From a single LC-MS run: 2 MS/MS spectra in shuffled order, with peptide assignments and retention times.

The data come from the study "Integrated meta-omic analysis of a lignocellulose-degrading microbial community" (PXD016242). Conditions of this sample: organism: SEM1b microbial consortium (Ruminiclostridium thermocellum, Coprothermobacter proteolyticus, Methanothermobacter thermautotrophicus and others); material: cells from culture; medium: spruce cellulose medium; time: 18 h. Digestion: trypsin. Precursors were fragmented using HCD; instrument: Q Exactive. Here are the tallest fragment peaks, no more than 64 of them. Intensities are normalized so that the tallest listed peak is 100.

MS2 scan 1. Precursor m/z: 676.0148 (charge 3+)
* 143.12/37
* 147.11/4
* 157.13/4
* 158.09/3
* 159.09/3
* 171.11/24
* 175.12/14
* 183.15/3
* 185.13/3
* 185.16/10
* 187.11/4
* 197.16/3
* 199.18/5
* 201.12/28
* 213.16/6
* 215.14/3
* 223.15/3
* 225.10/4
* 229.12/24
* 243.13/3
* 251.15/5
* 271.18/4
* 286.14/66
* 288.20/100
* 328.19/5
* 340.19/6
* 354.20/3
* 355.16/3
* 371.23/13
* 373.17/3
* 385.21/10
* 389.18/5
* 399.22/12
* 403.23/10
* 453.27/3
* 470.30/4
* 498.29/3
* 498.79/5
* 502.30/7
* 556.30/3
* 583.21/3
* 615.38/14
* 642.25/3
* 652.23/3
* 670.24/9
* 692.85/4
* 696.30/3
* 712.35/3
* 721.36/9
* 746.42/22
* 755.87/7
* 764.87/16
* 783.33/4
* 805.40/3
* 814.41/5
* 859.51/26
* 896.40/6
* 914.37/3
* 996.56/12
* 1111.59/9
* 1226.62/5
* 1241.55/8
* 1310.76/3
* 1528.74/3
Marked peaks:
175.12 → y1
288.20 → y2
403.23 → y3
502.30 → y4
615.38 → y5
746.42 → y6
859.51 → y7
996.56 → y8
498.79 → y8^2
1111.59 → y9
556.30 → y9^2
1226.62 → y10
692.85 → y12^2
721.36 → y13^2
1528.74 → y14
764.87 → y14^2
814.41 → y15^2
171.11 → b2
286.14 → b3
399.22 → b4
498.29 → b5
158.09 → y1-NH3
271.18 → y2-NH3
712.35 → y13-H2O^2
755.87 → y14-H2O^2
805.40 → y15-H2O^2
143.12 → a2
371.23 → a4
470.30 → a5
185.16 → LV-CO internal
187.11 → VS internal
201.12 → ID-CO internal
213.16 → LV internal
223.15 → HL-CO internal
229.12 → ID internal
251.15 → HL internal
328.19 → DLV internal
Top hit: GIDLVSGGTDN(deam)HLMLVDLR, near certain
tR = 38.6 min

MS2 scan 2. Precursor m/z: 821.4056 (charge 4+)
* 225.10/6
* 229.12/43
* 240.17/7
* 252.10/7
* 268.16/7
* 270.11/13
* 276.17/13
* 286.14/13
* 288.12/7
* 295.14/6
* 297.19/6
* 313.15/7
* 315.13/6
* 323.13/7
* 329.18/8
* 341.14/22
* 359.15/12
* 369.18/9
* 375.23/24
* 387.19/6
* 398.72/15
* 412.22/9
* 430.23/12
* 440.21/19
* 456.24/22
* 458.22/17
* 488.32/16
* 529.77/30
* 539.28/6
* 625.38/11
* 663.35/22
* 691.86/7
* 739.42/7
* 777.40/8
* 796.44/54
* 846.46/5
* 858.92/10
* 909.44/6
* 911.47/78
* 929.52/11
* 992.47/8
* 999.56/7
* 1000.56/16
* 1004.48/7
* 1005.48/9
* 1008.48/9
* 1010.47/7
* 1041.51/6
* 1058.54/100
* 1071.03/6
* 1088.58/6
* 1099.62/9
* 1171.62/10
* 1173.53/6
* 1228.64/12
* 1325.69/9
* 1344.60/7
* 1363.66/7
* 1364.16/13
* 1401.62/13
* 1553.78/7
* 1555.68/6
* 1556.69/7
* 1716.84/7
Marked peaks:
276.17 → y2
375.23 → y3
488.32 → y4
625.38 → y5
739.42 → y6
796.44 → y7
398.72 → y7^2
911.47 → y8
456.24 → y8^2
1058.54 → y9
529.77 → y9^2
1171.62 → y10
1228.64 → y11
1325.69 → y12
663.35 → y12^2
691.86 → y13^2
1553.78 → y16
777.40 → y16^2
1716.84 → y17
858.92 → y17^2
1071.03 → y21^2
1363.66 → y26^2
909.44 → y26^3
229.12 → b2
286.14 → b3
387.19 → b4
458.22 → b5
1041.51 → y9-NH3
369.18 → b4-H2O
440.21 → b5-H2O
539.28 → b6-H2O
430.23 → a5
225.10 → SH internal
268.16 → PGI internal
270.11 → EGT-H2O internal
288.12 → EGT internal
329.18 → GTAV internal
359.15 → EGTA internal
1364.16 → y26^2 iso1
Top hit: VEGTAVGFSFFSHSIYGGGGPGIFN(deam)GNHIVTR, near certain
tR = 41.1 min